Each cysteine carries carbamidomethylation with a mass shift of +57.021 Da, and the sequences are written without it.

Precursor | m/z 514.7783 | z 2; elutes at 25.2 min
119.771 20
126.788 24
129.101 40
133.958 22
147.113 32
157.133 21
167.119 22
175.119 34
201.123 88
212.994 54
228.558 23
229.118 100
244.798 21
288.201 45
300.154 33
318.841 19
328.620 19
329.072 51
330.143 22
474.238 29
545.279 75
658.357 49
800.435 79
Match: VEAAIAANNR, probability 99%
Calculated monoisotopic mass: 1027.5411 Da
Explained intensity: 53%
Bonds covered: 6 of 9
From protein: Small ribosomal subunit protein uS19 (rpsS, S7WKP4)
Protein positions: 19-28
Taxon: Acinetobacter junii
Interpreted peaks: 175.119 y1 | 201.123 a2 | 229.118 b2 | 300.154 b3 | 474.238 y4 | 545.279 y5 | 658.357 y6 | 800.435 y8

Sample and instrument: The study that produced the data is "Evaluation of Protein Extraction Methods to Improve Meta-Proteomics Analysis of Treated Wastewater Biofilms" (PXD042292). The study compares protein extraction methods for metaproteomics of reclaimed water biofilms. Six methods (B-PER, RIPA, PreOmics, SDS, AllPrep, Urea) were tested on a mixed culture of four bacteria, and the best four were then applied to non-chlorinated and chlorinated treated wastewater effluent biofilms. Peptides were produced with trypsin as the protease. These spectra were measured on Q Exactive HF.